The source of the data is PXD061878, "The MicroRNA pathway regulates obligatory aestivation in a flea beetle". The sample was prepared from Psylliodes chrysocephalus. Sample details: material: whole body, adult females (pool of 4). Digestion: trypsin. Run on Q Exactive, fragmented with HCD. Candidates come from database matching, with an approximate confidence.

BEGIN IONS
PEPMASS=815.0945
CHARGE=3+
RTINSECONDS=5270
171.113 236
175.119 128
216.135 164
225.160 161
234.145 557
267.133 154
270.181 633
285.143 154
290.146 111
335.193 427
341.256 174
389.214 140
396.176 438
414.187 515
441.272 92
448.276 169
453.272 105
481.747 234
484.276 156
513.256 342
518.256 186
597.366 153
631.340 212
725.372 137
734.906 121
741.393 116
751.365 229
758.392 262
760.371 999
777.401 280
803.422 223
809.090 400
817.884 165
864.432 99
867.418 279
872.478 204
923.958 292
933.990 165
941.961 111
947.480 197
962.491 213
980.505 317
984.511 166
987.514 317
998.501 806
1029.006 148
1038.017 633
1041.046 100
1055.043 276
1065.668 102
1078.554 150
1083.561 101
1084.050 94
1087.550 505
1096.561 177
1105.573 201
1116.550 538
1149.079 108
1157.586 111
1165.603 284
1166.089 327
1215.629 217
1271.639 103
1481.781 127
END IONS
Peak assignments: 171.113 (b2); 216.135 (y2-H2O); 234.145 (y2); 270.181 (b3); 335.193 (y3); 441.272 (internal VDLL); 448.276 (y4); 484.276 (b5); 597.366 (b6); 725.372 (y21³⁺); 741.393 (y15²⁺); 758.392 (y22³⁺); 777.401 (y23³⁺); 803.422 (y7); 809.090 (precursor-H2O³⁺); 817.884 (y16²⁺); 867.418 (y17²⁺); 923.958 (y18²⁺); 947.480 (y9); 962.491 (b9); 980.505 (y19²⁺); 1029.006 (y20-H2O²⁺); 1038.017 (y20²⁺); 1078.554 (y21-H2O²⁺); 1087.550 (y21²⁺); 1165.603 (y23²⁺); 1271.639 (y13); 1481.781 (y15)
First choice: LGVVDLLVDPLGPGLGSPEEITSK with a calcium ion in place of two protons (+37.947 Da); the site is not settled
Confidence: high, 90%
Alternative assignments: none
Organism: Psylliodes chrysocephalus; Measured neutral mass: 2442.262 Da